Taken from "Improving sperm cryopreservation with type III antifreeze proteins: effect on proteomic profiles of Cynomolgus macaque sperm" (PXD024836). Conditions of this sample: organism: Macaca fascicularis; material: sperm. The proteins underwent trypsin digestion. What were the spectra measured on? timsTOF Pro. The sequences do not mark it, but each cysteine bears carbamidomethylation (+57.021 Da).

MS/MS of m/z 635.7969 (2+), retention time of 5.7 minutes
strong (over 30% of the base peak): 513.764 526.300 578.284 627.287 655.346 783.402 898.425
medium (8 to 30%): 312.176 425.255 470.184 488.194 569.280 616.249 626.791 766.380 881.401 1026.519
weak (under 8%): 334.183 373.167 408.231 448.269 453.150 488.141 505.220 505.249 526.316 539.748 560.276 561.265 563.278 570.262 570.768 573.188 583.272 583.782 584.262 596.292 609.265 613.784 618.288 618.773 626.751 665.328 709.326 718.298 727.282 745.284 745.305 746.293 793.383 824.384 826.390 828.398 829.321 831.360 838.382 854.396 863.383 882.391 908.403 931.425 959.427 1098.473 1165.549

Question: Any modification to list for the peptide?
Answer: None to report.

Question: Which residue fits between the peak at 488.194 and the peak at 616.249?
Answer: Taking the difference yields 128.055, in agreement with glutamine (Q), residue mass 128.059.

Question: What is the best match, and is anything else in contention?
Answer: DEKDQETLHR (almost certain)

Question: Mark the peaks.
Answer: y2 = 312.18; b3 = 373.17; y3-NH3 = 408.23; y3 = 425.26; b4-H2O = 470.18; b4 = 488.19; y8-NH3²⁺ = 505.25; y8²⁺ = 513.76; y4 = 526.30; y9-H2O²⁺ = 569.28; y9²⁺ = 578.28; b5 = 616.25; parent-H2O²⁺ = 626.79; parent-NH3²⁺ = 627.29; y5 = 655.35; b6-H2O = 727.28; b6 = 745.28; y6-NH3 = 766.38; y6 = 783.40; b7-NH3 = 829.32; y7-NH3 = 881.40; y7 = 898.43; a8 = 931.43; b8 = 959.43; y8 = 1026.52

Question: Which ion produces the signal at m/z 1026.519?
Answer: Ion y8 is the peak at m/z 1026.519: the last 8 residues (KDQETLHR), charge 1+.

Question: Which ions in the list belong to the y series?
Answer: y2, y3, y4, y5, y6, y7, y8 and y9.